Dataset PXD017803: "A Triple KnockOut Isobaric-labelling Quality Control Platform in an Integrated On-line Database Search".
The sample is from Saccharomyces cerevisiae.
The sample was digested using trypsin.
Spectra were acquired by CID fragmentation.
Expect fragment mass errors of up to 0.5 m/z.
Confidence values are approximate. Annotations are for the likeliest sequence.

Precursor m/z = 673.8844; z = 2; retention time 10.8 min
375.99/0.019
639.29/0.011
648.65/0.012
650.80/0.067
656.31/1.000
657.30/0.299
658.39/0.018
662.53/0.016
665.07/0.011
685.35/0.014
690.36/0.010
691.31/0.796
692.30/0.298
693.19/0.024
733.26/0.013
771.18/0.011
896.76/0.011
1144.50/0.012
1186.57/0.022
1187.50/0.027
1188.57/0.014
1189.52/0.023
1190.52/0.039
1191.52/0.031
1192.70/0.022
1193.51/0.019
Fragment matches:
m/z 656.31: y6
m/z 691.31: b4
m/z 657.30: y6 M+1
m/z 692.30: b4 M+1
Candidate peptides: {"(itraq8)-ASLDPPSISR": "highly likely, 90%"}
Mods: an iTRAQ 8-plex tag on the N-terminus
Chemical formula: C51[13C]7H99N16[15N]O19
Error: +2.5 ppm
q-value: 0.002
Protein match: Large ribosomal subunit protein mL38 (MRPL35, Q06678)
Precursor neutral mass: 1345.754 Da